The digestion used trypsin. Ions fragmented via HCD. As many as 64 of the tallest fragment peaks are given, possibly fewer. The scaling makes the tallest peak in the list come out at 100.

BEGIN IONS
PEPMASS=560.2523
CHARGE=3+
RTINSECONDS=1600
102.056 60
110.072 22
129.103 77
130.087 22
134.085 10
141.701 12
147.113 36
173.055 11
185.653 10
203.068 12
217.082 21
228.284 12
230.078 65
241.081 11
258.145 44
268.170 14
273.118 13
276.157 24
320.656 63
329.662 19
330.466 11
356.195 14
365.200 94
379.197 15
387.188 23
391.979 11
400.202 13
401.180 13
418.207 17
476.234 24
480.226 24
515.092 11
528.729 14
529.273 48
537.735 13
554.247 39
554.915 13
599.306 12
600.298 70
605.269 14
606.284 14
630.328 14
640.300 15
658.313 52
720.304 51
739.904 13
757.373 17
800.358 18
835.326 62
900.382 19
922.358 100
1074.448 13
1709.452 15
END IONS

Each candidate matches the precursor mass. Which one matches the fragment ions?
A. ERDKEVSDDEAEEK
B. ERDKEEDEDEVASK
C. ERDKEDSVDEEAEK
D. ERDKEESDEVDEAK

ERDKEVSDDEAEEK, candidate A. Matched b and y ions stand at 16 for A, 5 for B, 12 for C and 5 for D.

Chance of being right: 99%
Fragment ions: 102.06 [a1], 129.10 [y1-H2O], 130.09 [y1-NH3], 147.11 [y1], 203.07 [int SD], 258.15 [y2-H2O], 276.16 [y2], 320.66 [b5-H2O 2+], 329.66 [b5 2+], 379.20 [b6 2+], 387.19 [y3-H2O], 401.18 [b3], 476.23 [y4], 480.23 [b8 2+], 528.73 [b9-H2O 2+], 529.27 [b4], 537.74 [b9 2+], 554.25 [precursor-H2O 3+], 605.27 [y5], 640.30 [b5-H2O], 658.31 [b5], 720.30 [y6], 757.37 [b6], 835.33 [y7], 922.36 [y8], 1074.45 [b9]